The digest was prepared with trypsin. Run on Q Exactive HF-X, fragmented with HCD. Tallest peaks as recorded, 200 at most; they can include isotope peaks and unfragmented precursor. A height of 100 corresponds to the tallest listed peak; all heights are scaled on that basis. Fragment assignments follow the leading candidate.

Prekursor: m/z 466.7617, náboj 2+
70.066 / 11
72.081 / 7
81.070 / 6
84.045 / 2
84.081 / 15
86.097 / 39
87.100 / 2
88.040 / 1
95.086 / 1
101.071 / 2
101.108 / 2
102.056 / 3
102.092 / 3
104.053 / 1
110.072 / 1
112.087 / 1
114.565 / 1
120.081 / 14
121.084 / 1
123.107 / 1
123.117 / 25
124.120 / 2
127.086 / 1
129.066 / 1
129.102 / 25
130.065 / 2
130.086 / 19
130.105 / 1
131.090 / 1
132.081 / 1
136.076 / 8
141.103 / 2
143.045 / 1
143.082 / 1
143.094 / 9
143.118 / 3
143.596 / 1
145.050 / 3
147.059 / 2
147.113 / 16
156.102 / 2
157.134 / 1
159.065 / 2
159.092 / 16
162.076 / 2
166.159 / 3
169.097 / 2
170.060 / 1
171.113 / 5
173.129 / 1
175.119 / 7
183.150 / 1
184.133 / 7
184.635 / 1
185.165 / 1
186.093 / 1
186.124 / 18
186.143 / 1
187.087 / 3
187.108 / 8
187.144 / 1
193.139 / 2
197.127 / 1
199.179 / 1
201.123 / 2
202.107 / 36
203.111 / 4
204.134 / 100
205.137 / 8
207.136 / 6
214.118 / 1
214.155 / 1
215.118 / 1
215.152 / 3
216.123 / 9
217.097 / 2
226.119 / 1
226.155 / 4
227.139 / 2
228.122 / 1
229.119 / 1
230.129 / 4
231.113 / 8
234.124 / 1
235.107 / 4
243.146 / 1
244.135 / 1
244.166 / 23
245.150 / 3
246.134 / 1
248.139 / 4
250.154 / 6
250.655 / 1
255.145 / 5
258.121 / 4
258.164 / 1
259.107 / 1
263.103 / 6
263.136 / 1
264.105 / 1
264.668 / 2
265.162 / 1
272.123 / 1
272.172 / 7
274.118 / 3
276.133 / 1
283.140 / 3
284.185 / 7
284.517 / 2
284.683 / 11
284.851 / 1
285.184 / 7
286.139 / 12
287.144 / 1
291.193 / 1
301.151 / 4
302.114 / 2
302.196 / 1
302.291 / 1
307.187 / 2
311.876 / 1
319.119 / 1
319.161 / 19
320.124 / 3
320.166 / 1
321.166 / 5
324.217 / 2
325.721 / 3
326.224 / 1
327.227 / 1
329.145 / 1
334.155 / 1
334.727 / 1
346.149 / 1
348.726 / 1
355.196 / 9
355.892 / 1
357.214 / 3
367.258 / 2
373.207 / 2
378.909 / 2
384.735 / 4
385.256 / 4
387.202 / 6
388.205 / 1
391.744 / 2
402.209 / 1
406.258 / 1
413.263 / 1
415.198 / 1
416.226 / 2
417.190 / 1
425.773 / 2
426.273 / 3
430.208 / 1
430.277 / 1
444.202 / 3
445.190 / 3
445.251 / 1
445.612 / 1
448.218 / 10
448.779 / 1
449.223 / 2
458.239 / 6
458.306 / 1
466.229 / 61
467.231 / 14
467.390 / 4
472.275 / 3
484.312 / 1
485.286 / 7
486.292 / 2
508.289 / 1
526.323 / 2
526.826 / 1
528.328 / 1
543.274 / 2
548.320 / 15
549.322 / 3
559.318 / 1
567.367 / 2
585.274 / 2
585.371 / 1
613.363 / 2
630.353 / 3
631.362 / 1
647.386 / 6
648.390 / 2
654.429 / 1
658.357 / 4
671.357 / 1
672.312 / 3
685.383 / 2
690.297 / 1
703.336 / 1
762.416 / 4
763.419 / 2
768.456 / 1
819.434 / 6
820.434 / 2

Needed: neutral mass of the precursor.
Using (m/z − 1.00728) × 2, the mass is 931.509 Da.

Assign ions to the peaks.
y1 at 175.119, y2 at 272.172, y3 at 385.256, y4 at 548.320, y5 at 647.386, y6 at 762.416, y7 at 819.434, b2 at 171.113, b3 at 286.139, y2-NH3 at 255.145, a2 at 143.118, imm. P at 70.066, imm. V at 72.081, imm. L/I at 86.097, imm. D at 88.040, imm. R-NH3 at 112.087, imm. Y at 136.076, imm. L/I isotope at 87.100, b3 isotope at 287.144, y4 isotope at 549.322, y5 isotope at 648.390, y6 isotope at 763.419, y7 isotope at 820.434

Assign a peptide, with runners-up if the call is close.
LGDVYIPR [confident]

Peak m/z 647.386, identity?
m/z 647.386 corresponds to y5, i.e. the last 5 residues (VYIPR), charge 1+.